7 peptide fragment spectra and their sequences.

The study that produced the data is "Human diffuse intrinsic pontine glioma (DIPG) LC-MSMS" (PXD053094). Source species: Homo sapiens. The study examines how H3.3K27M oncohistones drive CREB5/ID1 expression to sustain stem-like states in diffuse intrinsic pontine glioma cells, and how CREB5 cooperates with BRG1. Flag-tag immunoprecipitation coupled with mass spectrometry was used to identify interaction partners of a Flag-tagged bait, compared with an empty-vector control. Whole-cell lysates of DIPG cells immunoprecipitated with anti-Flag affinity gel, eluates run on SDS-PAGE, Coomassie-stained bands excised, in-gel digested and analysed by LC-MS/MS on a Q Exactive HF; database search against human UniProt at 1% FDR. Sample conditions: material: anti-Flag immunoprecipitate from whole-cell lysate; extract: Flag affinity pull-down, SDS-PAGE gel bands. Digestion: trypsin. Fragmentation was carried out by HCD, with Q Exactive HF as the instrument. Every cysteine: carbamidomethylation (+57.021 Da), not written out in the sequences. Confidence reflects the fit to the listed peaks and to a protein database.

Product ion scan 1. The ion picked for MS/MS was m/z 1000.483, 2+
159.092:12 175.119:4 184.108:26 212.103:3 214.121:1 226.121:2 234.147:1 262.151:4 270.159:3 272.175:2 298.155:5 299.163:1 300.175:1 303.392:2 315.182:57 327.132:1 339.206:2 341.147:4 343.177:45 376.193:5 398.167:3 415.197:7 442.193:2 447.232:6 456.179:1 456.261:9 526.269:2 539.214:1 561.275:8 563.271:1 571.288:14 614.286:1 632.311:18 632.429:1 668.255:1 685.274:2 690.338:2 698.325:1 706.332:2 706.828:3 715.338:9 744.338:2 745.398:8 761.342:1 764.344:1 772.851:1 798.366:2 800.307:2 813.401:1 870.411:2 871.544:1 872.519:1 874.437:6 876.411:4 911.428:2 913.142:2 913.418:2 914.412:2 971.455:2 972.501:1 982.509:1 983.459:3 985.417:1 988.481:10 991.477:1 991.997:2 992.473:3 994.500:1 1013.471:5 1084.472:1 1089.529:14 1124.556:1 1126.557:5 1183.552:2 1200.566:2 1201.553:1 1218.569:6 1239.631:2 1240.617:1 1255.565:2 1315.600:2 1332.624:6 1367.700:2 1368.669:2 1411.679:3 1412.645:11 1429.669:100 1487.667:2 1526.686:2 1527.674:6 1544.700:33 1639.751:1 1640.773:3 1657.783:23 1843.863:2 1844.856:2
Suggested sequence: FIDEQQILHWQHYSR (0.90)
Formula: C92H130N26O25
From protein: Mediator of RNA polymerase II transcription subunit 31 (MED31, Q9Y3C7)
Order taken from the database: F1-I2, E4-Q5, Q11-Y13
Explained peaks: [(159.09, "imm(W)"), (874.44, "b7"), (1013.47, "y7"), (376.19, "b3"), (1126.56, "y8"), (876.41, "y6"), (175.12, "y1"), (262.15, "y2"), (992.00, "prec-NH3^2"), (690.34, "y5"), (1239.63, "y9"), (870.41, "y13^2"), (1367.70, "y10"), (991.48, "prec-H2O^2"), (761.34, "b6"), (1124.56, "b9")]

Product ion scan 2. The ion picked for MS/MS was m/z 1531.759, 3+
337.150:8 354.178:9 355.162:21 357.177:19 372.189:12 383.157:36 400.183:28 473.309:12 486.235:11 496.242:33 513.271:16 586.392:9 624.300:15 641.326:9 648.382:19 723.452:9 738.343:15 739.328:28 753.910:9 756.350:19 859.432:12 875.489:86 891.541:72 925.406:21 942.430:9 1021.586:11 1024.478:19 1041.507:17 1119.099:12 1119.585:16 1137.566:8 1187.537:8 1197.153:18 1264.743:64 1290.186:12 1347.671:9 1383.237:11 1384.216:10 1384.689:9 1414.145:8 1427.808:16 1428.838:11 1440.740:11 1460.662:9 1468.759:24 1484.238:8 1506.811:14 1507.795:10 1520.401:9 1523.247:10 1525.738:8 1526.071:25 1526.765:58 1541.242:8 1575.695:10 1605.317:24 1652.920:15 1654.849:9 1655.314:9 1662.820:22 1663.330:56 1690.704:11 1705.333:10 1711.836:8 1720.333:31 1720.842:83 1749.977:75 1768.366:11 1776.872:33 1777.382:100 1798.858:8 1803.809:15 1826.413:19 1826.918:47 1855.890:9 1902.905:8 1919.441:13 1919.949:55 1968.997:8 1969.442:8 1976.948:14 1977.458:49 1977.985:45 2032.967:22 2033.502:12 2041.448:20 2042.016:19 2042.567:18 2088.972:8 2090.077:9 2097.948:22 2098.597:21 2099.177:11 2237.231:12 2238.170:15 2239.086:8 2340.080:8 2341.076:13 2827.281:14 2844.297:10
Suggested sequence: QDGVLQDWVIDDCIGNWWRPNFEPPQYPYIPAHITKPK (0.99)
Formula: C214H306N54O58S
From protein: Cleavage and polyadenylation specificity factor subunit 5 (NUDT21, O43809)
Order taken from the database: Q1-V4, C13-I14, G15-N16, P20-E23, P25-Q26, P28-I30, P31-A32, T35-K38
Explained peaks: [(1777.38, "y29^2 isotope"), (875.49, "y15^2"), (1720.84, "y28^2 isotope"), (1749.98, "y15"), (891.54, "y8"), (1264.74, "y11"), (1663.33, "y27^2 isotope"), (1919.95, "y31^2 isotope"), (1977.46, "y32^2 isotope"), (1826.92, "y30^2 isotope"), (383.16, "b4-NH3"), (496.24, "b5-NH3"), (1776.87, "y29^2"), (1720.33, "y28^2"), (400.18, "b4"), (739.33, "b7-NH3"), (1526.07, "prec-NH3^3"), (1468.76, "y24^2"), (1605.32, "y26^2"), (1662.82, "y27^2"), (925.41, "b8-NH3"), (1024.48, "b9-NH3"), (648.38, "int. PAHITK"), (357.18, "int. LQD"), (1826.41, "y30^2"), (756.35, "b7"), (1197.15, "y20^2"), (1041.51, "b9"), (1427.81, "y12"), (513.27, "b5"), (1652.92, "y14"), (738.34, "b7-H2O"), (624.30, "b6-NH3"), (2827.28, "b23-NH3"), (1976.95, "y32^2"), (1919.44, "y31^2"), (2341.08, "b19-NH3 isotope"), (473.31, "y4"), (1119.10, "y19^2"), (1290.19, "y21^2"), (372.19, "a4"), (486.24, "int. PPQY"), (1768.37, "y29-NH3^2"), (1383.24, "y22^2"), (2844.30, "b23"), (641.33, "b6"), (942.43, "b8"), (586.39, "y5"), (723.45, "y6"), (1525.74, "prec-H2O^3"), (2340.08, "b19-NH3"), (1137.57, "b10-NH3"), (1414.15, "b23-NH3^2"), (1711.84, "y28-NH3^2")]

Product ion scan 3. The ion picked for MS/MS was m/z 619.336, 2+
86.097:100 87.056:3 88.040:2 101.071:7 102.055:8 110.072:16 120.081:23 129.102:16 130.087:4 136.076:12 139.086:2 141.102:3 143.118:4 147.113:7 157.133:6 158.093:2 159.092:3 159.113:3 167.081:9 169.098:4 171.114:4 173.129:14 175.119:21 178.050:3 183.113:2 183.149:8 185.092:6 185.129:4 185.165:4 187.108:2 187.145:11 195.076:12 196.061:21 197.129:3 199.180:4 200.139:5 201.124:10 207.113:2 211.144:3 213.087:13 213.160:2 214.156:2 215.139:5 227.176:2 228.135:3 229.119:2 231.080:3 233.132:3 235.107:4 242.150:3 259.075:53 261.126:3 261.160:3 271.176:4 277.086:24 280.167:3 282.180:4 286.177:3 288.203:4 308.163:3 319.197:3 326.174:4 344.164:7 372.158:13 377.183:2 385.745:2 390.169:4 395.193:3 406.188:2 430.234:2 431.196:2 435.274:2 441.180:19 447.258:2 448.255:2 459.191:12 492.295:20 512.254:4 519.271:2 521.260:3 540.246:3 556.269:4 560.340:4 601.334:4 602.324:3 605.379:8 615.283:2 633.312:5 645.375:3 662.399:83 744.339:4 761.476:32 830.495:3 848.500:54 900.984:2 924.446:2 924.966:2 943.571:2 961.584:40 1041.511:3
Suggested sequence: EM(ox)LSVGLGFLR (0.99)
Formula: C55H92N14O16S
From protein: Protein LYRIC (MTDH, Q86UE4)
Order taken from the database: E1-M2
Explained peaks: [(86.10, "imm(L/I)"), (662.40, "y6"), (848.50, "y8"), (259.08, "b2-H2O"), (961.58, "y9"), (761.48, "y7"), (277.09, "b2"), (120.08, "imm(F)"), (175.12, "y1"), (492.30, "y4"), (173.13, "int. LS-CO"), (213.09, "b2-CH4SO"), (372.16, "b3-H2O"), (459.19, "b4-H2O"), (201.12, "int. LS"), (102.06, "a1"), (605.38, "y5"), (169.10, "int. SV-H2O"), (288.20, "y2"), (143.12, "int. GL-CO"), (171.11, "int. GL"), (390.17, "b3"), (326.17, "b3-CH4SO"), (271.18, "y2-NH3"), (830.50, "y8-H2O"), (645.38, "y6-NH3"), (159.11, "int. SV-CO"), (261.13, "int. M(ox)L"), (233.13, "int. M(ox)L-CO"), (261.16, "int. FL"), (228.14, "int. GLG"), (183.11, "int. LS-H2O"), (615.28, "b6-H2O"), (158.09, "y1-NH3"), (187.11, "int. SV"), (435.27, "y3"), (943.57, "y9-H2O")]

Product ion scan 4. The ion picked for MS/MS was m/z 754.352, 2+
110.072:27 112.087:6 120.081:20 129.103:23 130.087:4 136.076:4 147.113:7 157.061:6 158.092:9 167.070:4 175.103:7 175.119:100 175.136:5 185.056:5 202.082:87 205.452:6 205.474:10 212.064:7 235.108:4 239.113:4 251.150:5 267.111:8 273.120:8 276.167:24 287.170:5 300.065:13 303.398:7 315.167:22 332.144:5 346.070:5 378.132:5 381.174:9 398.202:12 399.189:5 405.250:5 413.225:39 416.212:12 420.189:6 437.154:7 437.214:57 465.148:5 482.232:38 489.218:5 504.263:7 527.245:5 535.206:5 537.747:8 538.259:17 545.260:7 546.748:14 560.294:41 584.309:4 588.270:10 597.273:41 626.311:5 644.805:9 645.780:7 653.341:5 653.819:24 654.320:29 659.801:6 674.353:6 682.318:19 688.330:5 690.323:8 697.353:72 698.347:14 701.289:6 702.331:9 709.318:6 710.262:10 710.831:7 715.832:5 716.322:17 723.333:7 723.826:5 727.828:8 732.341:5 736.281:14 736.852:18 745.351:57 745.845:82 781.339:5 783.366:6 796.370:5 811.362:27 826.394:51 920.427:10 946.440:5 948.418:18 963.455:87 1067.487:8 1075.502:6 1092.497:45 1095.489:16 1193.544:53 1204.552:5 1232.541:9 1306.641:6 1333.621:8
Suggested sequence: SNLTEHEHFHTR (0.90)
Formula: C64H94N22O21
From protein: Zinc finger protein OZF (ZNF146, Q15072)
Order taken from the database: none
Explained peaks: [(175.12, "y1"), (963.46, "y7"), (202.08, "b2"), (745.85, "prec-NH3^2"), (697.35, "y5"), (745.35, "prec-H2O^2"), (1193.54, "y9"), (826.39, "y6"), (1092.50, "y8"), (597.27, "y9^2"), (560.29, "y4"), (413.23, "y3"), (482.23, "y7^2"), (654.32, "a6"), (811.36, "b7"), (110.07, "imm(H)"), (653.82, "y10^2"), (276.17, "y2"), (315.17, "b3"), (120.08, "imm(F)"), (682.32, "b6"), (948.42, "b8"), (1095.49, "b9"), (546.75, "y8^2"), (398.20, "b4-H2O"), (416.21, "b4"), (588.27, "y9-H2O^2"), (920.43, "a8"), (1232.54, "b10"), (702.33, "y11-NH3^2"), (158.09, "y1-NH3"), (644.81, "y10-H2O^2"), (537.75, "y8-H2O^2"), (267.11, "int. EH"), (1067.49, "a9"), (710.83, "y11^2"), (545.26, "b5"), (783.37, "a7"), (1306.64, "y10"), (112.09, "imm(R-NH3)"), (527.25, "b5-H2O"), (946.44, "y7-NH3"), (287.17, "a3"), (185.06, "b2-NH3"), (1204.55, "a10"), (399.19, "b4-NH3"), (239.11, "int. HT")]

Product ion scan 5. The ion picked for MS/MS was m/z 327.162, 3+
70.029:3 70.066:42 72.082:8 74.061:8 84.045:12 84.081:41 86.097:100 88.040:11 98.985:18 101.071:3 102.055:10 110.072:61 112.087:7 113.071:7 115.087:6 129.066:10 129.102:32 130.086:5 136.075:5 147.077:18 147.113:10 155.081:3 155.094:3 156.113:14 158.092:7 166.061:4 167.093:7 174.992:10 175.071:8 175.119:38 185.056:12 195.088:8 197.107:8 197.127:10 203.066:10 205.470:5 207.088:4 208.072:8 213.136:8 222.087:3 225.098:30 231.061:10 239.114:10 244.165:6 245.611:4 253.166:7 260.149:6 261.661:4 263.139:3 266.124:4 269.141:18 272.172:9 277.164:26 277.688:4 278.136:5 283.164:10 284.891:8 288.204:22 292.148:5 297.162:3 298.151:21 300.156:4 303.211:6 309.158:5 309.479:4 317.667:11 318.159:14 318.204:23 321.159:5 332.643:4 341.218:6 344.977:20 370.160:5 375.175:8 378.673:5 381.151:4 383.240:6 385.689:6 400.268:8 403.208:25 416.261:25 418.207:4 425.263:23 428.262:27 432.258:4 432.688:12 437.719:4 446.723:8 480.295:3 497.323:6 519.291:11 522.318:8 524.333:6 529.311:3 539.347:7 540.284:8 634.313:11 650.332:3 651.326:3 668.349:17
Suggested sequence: SSHQDHLR (0.99)
Formula: C39H62N16O14
From protein: Protein PAT1 homolog 1 (PATL1, Q86TB9)
Order taken from the database: Q4-D5
Explained peaks: [(86.10, "imm(L/I)"), (110.07, "imm(H)"), (175.12, "y1"), (403.21, "y6^2"), (425.26, "y3"), (288.20, "y2"), (298.15, "y7^3"), (269.14, "y6^3"), (147.08, "a2"), (668.35, "y5"), (84.05, "imm(Q-NH3)"), (88.04, "imm(D)"), (213.14, "y3^2"), (446.72, "y7^2"), (175.07, "b2"), (112.09, "imm(R-NH3)"), (158.09, "y1-NH3"), (321.16, "prec-H2O^3"), (381.15, "int. HQD"), (437.72, "y7-H2O^2"), (651.33, "y5-NH3"), (101.07, "imm(Q)"), (650.33, "y5-H2O")]

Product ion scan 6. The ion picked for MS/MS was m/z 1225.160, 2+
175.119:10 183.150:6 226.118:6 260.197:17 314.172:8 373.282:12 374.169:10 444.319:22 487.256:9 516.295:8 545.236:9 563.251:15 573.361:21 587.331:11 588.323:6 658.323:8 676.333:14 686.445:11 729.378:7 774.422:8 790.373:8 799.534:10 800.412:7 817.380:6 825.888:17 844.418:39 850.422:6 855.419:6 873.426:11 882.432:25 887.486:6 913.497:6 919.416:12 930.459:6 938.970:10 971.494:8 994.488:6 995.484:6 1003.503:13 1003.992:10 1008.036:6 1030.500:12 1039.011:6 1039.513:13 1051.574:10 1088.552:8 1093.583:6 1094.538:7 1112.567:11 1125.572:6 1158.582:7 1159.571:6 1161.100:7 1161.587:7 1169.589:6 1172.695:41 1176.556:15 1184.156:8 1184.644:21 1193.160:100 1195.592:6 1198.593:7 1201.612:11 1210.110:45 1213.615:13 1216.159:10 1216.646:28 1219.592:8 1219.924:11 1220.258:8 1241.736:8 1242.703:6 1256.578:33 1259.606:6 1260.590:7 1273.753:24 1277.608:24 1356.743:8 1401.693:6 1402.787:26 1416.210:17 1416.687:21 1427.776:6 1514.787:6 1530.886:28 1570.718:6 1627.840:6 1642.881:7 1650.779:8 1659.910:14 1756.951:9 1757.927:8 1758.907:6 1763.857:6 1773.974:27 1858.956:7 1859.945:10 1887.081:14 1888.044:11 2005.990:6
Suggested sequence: LSM(ox)SQLNEKETPFELIEALLK (0.99)
Formula: C109H181N25O36S
From protein: ATP-dependent RNA helicase A (DHX9, Q08211)
Order taken from the database: L1-M3, S4-Q5, P12-E14, L20-K21
Explained peaks: [(1172.70, "y10"), (1530.89, "y13"), (1216.65, "prec-NH3^2"), (1773.97, "y15"), (1402.79, "y12"), (882.43, "b15^2"), (1277.61, "b11"), (1273.75, "y11"), (444.32, "y4"), (573.36, "y5"), (260.20, "y2"), (825.89, "b14^2"), (563.25, "b5"), (1176.56, "b10"), (1659.91, "y14"), (676.33, "b6"), (1003.50, "b17^2"), (1039.51, "b18^2 isotope"), (1213.62, "b11-CH4SO"), (1030.50, "b9-NH3"), (373.28, "y3"), (919.42, "b8"), (1112.57, "b10-CH4SO"), (686.45, "y6"), (873.43, "b15-H2O^2"), (1216.16, "prec-H2O^2"), (1051.57, "y18^2"), (799.53, "y7"), (374.17, "int. PFE"), (938.97, "b16^2"), (487.26, "int. PFEL"), (545.24, "b5-H2O"), (1756.95, "y15-NH3"), (1650.78, "b14"), (658.32, "b6-H2O"), (314.17, "int. IEA"), (790.37, "b7"), (1260.59, "b11-NH3"), (1642.88, "y14-NH3"), (817.38, "b14-NH3^2"), (1259.61, "b11-H2O"), (887.49, "y15^2"), (855.42, "b8-CH4SO"), (1763.86, "b15"), (1039.01, "b18^2"), (2005.99, "b17"), (994.49, "b17-H2O^2"), (930.46, "b16-NH3^2")]

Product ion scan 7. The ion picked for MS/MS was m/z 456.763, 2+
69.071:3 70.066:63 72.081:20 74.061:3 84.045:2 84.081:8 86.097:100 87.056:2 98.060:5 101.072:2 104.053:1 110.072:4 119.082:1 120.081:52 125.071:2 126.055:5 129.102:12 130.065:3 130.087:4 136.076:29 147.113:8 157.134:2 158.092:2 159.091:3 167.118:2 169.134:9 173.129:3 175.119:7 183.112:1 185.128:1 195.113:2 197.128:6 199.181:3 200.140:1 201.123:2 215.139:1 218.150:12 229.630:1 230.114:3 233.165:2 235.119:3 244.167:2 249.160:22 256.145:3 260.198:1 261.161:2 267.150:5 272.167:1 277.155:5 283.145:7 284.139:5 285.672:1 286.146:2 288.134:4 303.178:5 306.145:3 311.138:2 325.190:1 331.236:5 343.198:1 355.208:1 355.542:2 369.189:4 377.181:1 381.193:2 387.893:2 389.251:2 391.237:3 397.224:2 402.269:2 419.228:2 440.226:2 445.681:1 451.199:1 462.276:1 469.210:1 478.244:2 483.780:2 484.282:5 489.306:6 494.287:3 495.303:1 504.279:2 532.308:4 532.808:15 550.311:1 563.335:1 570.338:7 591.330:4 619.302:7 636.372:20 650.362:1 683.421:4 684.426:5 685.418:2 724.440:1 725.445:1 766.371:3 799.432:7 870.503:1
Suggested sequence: IYFSAIAK (0.99)
Formula: C45H69N9O11
From protein: WASH complex subunit 5 (WASHC5, Q12768)
Order taken from the database: none
Explained peaks: [(86.10, "imm(L/I)"), (120.08, "imm(F)"), (136.08, "imm(Y)"), (249.16, "a2"), (636.37, "y6"), (218.15, "y2"), (129.10, "y1-H2O"), (84.08, "imm(K-NH3)"), (147.11, "y1"), (283.15, "int. YF-CO"), (799.43, "y7"), (489.31, "y5"), (331.24, "y3"), (277.16, "b2"), (130.09, "y1-NH3"), (288.13, "int. FSA-H2O"), (306.15, "int. FSA"), (311.14, "int. YF"), (157.13, "int. AI-CO"), (419.23, "int. FSAI"), (201.12, "y2-NH3"), (402.27, "y4"), (185.13, "int. AI"), (200.14, "y2-H2O"), (343.20, "int. SAIA"), (469.21, "int. YFSA")]